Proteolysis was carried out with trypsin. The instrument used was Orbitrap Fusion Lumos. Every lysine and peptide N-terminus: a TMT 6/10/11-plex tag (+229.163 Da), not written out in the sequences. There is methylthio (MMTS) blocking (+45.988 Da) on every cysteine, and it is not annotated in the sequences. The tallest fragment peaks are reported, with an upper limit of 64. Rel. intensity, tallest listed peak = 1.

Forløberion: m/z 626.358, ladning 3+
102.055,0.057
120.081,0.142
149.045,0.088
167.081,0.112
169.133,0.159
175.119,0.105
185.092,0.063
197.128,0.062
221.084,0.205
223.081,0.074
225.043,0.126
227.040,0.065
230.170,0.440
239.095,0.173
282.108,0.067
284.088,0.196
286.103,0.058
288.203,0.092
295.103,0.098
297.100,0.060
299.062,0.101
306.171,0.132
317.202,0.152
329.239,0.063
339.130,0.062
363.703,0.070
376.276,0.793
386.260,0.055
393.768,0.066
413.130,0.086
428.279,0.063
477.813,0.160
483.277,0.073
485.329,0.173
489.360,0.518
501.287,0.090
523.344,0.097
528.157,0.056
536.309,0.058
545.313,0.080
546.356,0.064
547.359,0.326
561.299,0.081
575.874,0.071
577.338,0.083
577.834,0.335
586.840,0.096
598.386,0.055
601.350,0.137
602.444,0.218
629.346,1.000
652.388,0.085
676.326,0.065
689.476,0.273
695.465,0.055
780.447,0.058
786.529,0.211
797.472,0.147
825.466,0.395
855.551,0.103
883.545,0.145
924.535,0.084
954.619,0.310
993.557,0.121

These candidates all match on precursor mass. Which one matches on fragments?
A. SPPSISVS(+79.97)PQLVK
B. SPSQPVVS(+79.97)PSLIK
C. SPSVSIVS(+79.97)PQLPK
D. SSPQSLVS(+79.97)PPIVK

B. How many b and y ions does each candidate match? 2 for A, 11 for B, 3 for C and 4 for D.

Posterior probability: 0.99
Identified fragments:
629.346: b4
376.276: y1
489.360: y2
230.170: intact tag
825.466: b6
954.619: y7-H3PO4
689.476: y4
602.444: y3
786.529: y5
477.813: y7-H3PO4++
169.133: int. PV-CO
317.202: b1
797.472: a6
601.350: a4
993.557: b8-H3PO4
167.081: int. PS-H2O
855.551: y6-H3PO4
501.287: b3
924.535: b7
483.277: b3-H2O
575.874: y9-H3PO4++
393.768: y5++
428.279: y6-H3PO4++
185.092: int. PS
197.128: int. PV
386.260: a2